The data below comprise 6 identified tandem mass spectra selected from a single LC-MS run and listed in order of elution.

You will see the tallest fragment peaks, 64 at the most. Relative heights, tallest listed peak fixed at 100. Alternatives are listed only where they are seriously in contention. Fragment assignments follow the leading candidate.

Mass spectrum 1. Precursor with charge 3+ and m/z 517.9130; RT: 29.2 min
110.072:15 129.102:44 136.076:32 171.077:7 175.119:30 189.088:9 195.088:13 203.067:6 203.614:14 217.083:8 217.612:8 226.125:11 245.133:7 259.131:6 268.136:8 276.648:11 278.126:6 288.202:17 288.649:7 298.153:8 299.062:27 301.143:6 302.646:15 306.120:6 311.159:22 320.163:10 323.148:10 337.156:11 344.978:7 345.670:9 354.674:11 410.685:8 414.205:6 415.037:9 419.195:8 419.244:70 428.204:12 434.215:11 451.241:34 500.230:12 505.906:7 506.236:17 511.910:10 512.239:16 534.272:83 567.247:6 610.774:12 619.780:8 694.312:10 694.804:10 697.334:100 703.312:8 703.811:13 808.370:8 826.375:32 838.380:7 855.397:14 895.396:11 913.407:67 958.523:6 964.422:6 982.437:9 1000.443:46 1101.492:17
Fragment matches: 110.07 [imm. H], 136.08 [imm. Y], 171.08 [internal-TS-H2O], 175.12 [y1], 189.09 [internal-TS], 195.09 [internal-GH], 217.08 [internal-SE], 217.61 [b4-NH3^2], 226.13 [b4^2], 245.13 [internal-ML], 268.14 [b5-NH3^2], 276.65 [b5^2], 288.20 [y2], 311.16 [b6-H2O^2], 320.16 [b6^2], 323.15 [internal-QGH], 354.67 [b7-H2O^2], 419.20 [b8-H2O^2], 419.24 [y3], 428.20 [b8^2], 434.22 [b4-NH3], 451.24 [b4], 511.91 [prec-H2O^3], 512.24 [prec-NH3^3], 534.27 [y4], 567.25 [b10^2], 610.77 [y10-H2O^2], 619.78 [y10^2], 697.33 [y5], 703.31 [y12-H2O^2], 703.81 [y12-NH3^2], 808.37 [y6-H2O], 826.38 [y6], 855.40 [b8], 895.40 [y7-H2O], 913.41 [y7], 982.44 [y8-H2O], 1000.44 [y8], 1101.49 [y9]
Assignment: KQGHTSSEYDMLR
Match confidence: 0.99
Alternative assignments: none close
Modified residues: none
Molecular formula: C64H102N20O23S
Calculated mass: 1550.7147 Da
Organism: Homo sapiens

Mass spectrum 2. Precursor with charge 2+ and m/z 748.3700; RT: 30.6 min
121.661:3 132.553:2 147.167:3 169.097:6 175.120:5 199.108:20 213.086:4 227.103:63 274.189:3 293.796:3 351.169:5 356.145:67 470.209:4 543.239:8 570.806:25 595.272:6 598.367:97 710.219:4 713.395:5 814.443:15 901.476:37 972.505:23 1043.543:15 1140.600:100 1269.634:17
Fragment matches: 169.10 [internal-PA], 175.12 [y1], 199.11 [a2], 213.09 [internal-DP], 227.10 [b2], 274.19 [y2], 356.15 [b3], 543.24 [internal-PAASTD], 570.81 [y11^2], 595.27 [b6], 598.37 [y5], 713.40 [y6], 814.44 [y7], 901.48 [y8], 972.51 [y9], 1043.54 [y10], 1140.60 [y11], 1269.63 [y12]
Assignment: PEEPAASTDPNIVR
Match confidence: 0.99
Alternative assignments: none close
Modified residues: none
Molecular formula: C63H102N18O24
Calculated mass: 1494.7314 Da
Organism: Homo sapiens

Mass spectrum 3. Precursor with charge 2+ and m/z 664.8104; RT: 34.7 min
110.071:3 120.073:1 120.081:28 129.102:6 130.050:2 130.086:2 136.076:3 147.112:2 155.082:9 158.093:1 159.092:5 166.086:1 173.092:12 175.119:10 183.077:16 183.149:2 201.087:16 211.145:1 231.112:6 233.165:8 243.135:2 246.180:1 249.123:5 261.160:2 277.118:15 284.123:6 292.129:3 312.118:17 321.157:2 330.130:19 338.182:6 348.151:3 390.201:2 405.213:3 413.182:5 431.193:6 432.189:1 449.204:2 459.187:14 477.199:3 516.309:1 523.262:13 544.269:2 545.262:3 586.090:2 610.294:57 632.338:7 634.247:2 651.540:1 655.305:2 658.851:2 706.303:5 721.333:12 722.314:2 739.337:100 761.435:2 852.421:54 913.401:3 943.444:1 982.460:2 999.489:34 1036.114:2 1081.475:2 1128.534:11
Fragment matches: 120.08 [imm. F], 136.08 [imm. Y], 158.09 [y1-NH3], 173.09 [a2], 175.12 [y1], 183.08 [b2-H2O], 201.09 [b2], 233.17 [internal-FI-CO], 243.14 [internal-IE], 249.12 [internal-EF-CO], 261.16 [internal-FI], 277.12 [internal-EF], 292.13 [internal-QY], 312.12 [b3-H2O], 321.16 [y2-NH3], 330.13 [b3], 338.18 [y2], 390.20 [internal-EFI], 449.20 [a4], 459.19 [b4-H2O], 477.20 [b4], 523.26 [y4], 610.29 [y5], 721.33 [y6-H2O], 722.31 [y6-NH3], 739.34 [y6], 852.42 [y7], 982.46 [y8-NH3], 999.49 [y8], 1128.53 [y9]
Assignment: Q(deam)AEFIESGQYR
Match confidence: 0.99
Alternative assignments: none close
Modified residues: deamidation on Q1
Molecular formula: C58H85N15O21
Calculated mass: 1327.6044 Da
Organism: Homo sapiens

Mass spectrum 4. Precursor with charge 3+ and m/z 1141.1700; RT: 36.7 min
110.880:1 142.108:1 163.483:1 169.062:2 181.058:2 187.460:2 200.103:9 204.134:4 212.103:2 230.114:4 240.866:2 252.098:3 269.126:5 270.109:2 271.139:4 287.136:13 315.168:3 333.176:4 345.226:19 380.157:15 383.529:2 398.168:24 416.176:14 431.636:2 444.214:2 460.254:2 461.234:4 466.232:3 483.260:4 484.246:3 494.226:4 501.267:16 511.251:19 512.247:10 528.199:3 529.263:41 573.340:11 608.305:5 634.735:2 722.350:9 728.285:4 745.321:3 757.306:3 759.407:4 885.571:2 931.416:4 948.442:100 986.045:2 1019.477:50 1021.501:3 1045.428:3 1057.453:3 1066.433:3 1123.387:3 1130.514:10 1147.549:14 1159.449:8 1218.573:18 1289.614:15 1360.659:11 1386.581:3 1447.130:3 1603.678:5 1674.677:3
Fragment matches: 169.06 [b2-H2O], 200.10 [internal-AQ], 204.13 [y2], 212.10 [internal-TQ-H2O], 230.11 [internal-TQ], 269.13 [internal-GTQ-H2O], 270.11 [b3-H2O], 271.14 [internal-AQA], 287.14 [internal-GTQ], 315.17 [y3-H2O], 333.18 [y3], 398.17 [b4-H2O], 416.18 [b4], 444.21 [y4-NH3], 461.23 [y4], 501.27 [a5], 511.25 [b5-H2O], 529.26 [b5], 608.31 [y5], 722.35 [y6], 931.42 [y8-NH3], 948.44 [y8], 1019.48 [y9], 1130.51 [y10-NH3], 1147.55 [y10], 1218.57 [y11], 1289.61 [y12], 1360.66 [y13], 1386.58 [b13]
Assignment: EGTQIPADEDTQTDADSSAQAAAQAPENFQEGK selected as M+1
Match confidence: 0.85
Alternative assignments: none close
Modified residues: none
Molecular formula: C139H214N40O61
Calculated mass: 3419.4873 Da
Organism: Homo sapiens

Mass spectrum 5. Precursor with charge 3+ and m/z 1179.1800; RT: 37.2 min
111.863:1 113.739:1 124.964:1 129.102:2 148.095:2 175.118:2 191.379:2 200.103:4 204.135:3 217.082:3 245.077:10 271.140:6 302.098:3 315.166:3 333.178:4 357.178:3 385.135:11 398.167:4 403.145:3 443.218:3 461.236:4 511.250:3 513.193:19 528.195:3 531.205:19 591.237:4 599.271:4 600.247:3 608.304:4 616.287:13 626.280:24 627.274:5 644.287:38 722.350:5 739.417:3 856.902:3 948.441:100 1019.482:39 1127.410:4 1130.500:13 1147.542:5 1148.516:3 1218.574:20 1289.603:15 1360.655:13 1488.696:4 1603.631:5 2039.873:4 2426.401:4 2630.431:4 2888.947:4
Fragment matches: 129.10 [y1-H2O], 200.10 [internal-AQ], 204.14 [y2], 217.08 [a2], 245.08 [b2], 271.14 [internal-AQA], 302.10 [b3], 315.17 [y3-H2O], 333.18 [y3], 385.14 [b4-H2O], 403.15 [b4], 443.22 [y4-H2O], 461.24 [y4], 513.19 [b5-H2O], 528.20 [internal-PADED], 531.21 [b5], 608.30 [y5], 626.28 [b6-H2O], 644.29 [b6], 722.35 [y6], 948.44 [y8], 1019.48 [y9], 1130.50 [y10-NH3], 1147.54 [y10], 1218.57 [y11], 1289.60 [y12], 1360.66 [y13], 1488.70 [y14]
Assignment: DEGTQIPADEDTQTDADSSAQAAAQAPENFQEGK
Match confidence: 0.99
Alternative assignments: none close
Modified residues: none
Molecular formula: C143H219N41O64
Calculated mass: 3534.5143 Da
Organism: Homo sapiens

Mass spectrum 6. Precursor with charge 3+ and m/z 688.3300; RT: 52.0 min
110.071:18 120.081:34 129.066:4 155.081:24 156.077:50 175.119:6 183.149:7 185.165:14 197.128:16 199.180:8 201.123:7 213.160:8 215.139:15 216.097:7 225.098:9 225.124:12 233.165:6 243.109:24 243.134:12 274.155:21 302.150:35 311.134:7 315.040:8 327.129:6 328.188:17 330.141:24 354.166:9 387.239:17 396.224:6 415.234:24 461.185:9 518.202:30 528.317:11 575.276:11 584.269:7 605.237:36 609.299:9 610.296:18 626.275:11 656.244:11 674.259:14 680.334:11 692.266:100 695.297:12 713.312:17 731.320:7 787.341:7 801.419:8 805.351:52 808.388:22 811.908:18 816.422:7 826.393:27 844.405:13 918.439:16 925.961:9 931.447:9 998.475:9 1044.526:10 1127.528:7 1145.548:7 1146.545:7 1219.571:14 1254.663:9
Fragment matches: 110.07 [imm. H], 120.08 [imm. F], 155.08 [internal-PG], 156.08 [y1], 201.12 [internal-SI], 215.14 [a2], 216.10 [internal-SQ], 225.10 [y2-H2O], 225.12 [b2-H2O], 243.11 [y2], 243.13 [b2], 302.15 [internal-PGF], 330.14 [y3], 354.17 [b3-H2O], 415.23 [internal-IPGF], 461.19 [y4], 518.20 [y5], 528.32 [internal-PGFLI], 605.24 [y6], 610.30 [y12^2], 626.28 [b6-H2O], 674.26 [y7-H2O], 692.27 [y7], 713.31 [b7-H2O], 731.32 [b7], 787.34 [y8-H2O], 805.35 [y8], 826.39 [b8-H2O], 844.41 [b8], 918.44 [y9], 998.48 [b10], 1127.53 [b11-H2O], 1145.55 [b11], 1146.55 [b11 M+1], 1219.57 [y12]
Assignment: EIESQGSIPGFLISSGMSSH
Match confidence: 0.99
Alternative assignments: none close
Modified residues: none
Molecular formula: C88H139N23O32S
Calculated mass: 2061.9677 Da
Organism: Homo sapiens

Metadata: The biological source of the sample is Homo sapiens. Fragmentation was done with HCD.